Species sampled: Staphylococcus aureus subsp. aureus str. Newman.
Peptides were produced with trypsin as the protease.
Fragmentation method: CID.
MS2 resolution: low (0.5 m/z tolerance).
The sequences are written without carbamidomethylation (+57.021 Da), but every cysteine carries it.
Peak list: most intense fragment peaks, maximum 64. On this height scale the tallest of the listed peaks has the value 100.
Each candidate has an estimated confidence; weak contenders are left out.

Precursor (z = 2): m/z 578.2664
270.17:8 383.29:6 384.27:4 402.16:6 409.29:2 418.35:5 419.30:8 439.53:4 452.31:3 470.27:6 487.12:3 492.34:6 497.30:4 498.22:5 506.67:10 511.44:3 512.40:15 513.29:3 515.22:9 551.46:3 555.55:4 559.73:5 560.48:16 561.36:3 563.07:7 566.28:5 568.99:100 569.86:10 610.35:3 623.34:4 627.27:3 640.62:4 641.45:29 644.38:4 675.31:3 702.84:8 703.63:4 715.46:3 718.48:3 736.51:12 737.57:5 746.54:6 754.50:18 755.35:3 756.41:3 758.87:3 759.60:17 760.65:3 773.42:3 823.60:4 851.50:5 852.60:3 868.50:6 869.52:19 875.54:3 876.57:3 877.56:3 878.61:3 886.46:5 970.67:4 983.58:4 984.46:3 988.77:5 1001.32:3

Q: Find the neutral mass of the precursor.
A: 1154.518 Da; that is (m/z − 1.00728) times 2.

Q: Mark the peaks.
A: {"y3": 383.29, "y4": 512.40, "y5": 641.45, "y6": 754.50, "y7": 869.52, "y8": 983.58, "b4": 402.16, "b5": 515.22, "b6": 644.38, "b7": 773.42, "b8": 886.46, "y5-H2O": 623.34, "y6-H2O": 736.51, "y7-H2O": 851.50, "b5-H2O": 497.30, "b5-NH3": 498.22, "b6-NH3": 627.27, "b8-H2O": 868.50, "y2 or b3-NH3": 270.17, "precursor-H2O(2+)": 568.99, "y4 iso1": 513.29, "y6-H2O iso1": 737.57, "y7-H2O iso1": 852.60}

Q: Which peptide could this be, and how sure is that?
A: DGNDLEEIDK(+8), 0.99

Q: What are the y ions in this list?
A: y3, y4, y5, y6, y7 and y8.

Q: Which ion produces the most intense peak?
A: The peak at m/z 568.99 is the ion precursor-H2O(2+), which here means the whole peptide after loss of water.